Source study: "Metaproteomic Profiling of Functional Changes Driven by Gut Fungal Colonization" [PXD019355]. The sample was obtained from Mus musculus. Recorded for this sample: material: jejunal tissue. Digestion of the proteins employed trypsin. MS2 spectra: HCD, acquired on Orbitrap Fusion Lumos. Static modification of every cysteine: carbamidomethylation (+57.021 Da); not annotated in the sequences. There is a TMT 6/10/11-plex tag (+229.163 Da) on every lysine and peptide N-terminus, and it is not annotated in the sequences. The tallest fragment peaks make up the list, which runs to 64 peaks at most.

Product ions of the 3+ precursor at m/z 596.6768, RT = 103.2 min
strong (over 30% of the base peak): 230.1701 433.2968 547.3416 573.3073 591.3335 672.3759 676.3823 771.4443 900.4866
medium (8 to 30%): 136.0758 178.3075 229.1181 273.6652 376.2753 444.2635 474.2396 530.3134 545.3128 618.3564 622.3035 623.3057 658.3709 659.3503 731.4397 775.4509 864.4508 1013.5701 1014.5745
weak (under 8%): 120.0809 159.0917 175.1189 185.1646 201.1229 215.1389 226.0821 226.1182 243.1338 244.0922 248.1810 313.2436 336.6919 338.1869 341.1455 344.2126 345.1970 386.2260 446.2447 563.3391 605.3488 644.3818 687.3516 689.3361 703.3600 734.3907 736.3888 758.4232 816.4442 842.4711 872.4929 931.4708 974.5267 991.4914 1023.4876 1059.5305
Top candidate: DEVVVELVENGK (near certain)
PTMs: only the fixed ones; Molecular formula: C73[13C]8H136N16[15N]2O26; Monoisotopic mass: 1787.0082 Da; Precursor error: +0.2 ppm; Matched intensity: 68%; Cleavages seen: 11 of 11; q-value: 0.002; Protein match: Myosin-11 (Myh11, O08638); Location: 56-67; Protein's organism: Mus musculus; Precursor neutral mass: 1787.009 Da; Cleavage: one end was not made by the enzyme; Order not shown by the fragments: none
Interpreted peaks:
672.3759: b4
900.4866: b6
676.3823: y4
573.3073: b3
771.4443: b5
433.2968: y2
547.3416: y3
230.1701: tag ion
474.2396: b2
376.2753: y1
775.4509: y5
229.1181: int EV
1014.5745: b7 M+1
1013.5701: b7
658.3709: y4-H2O
659.3503: y4-NH3
530.3134: y3-NH3
545.3128: a3
872.4929: a6
201.1229: int EV-CO
644.3818: a4
244.0922: int EN
345.1970: b1
758.4232: y5-NH3
215.1389: int EL-CO
226.0821: int EN-H2O
446.2447: a2
243.1338: int EL